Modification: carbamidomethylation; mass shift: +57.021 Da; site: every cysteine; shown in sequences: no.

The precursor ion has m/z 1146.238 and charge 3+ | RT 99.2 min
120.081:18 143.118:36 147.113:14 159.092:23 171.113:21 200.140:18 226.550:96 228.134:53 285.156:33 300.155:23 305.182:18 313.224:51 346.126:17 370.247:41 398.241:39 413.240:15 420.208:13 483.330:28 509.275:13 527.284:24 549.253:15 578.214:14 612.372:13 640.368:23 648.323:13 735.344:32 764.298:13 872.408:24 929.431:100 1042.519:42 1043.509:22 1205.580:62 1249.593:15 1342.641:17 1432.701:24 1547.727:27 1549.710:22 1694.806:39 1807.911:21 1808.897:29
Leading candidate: IGGIGIELWTMTEDILFDNIYIGHSVEDASK
Confidence: confident, 98%
Mods: none; Molecular formula: C155H238N36O50S; Calculated monoisotopic mass: 3435.6908 Da; Intensity explained: 73%; Bonds covered: 20 of 30; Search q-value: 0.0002; From protein: Calnexin (FOMPIDRAFT_1040529, S8FQB4); Protein positions: 1362-1392; Order not shown by the fragments: I1-G2, I4-G5, I6-E7, T10-I15, N19-I20, A29-S30
Labelled peaks: 147.11 [y1]; 305.18 [y3]; 420.21 [y4]; 549.25 [y5]; 648.32 [y6]; 735.34 [y7]; 872.41 [y8]; 929.43 [y9]; 1042.52 [y10]; 1205.58 [y11]; 1432.70 [y13]; 1547.73 [y14]; 1694.81 [y15]; 1807.91 [y16]; 1249.59 [y22++]; 1342.64 [y23++]; 171.11 [b2]; 228.13 [b3]; 398.24 [b5]; 640.37 [b7]; 143.12 [a2]; 200.14 [a3]; 370.25 [a5]; 612.37 [a7]; 285.16 [internal GGIG]; 300.16 [internal GIE]; 346.13 [internal TED]; 413.24 [internal IGIE]; 120.08 [imm(F)]; 159.09 [imm(W)]

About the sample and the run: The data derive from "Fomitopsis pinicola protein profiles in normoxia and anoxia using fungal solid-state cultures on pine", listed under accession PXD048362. The sample analysed here came from Fomitopsis pinicola. The protease here was trypsin. Spectra from Orbitrap Exploris 480.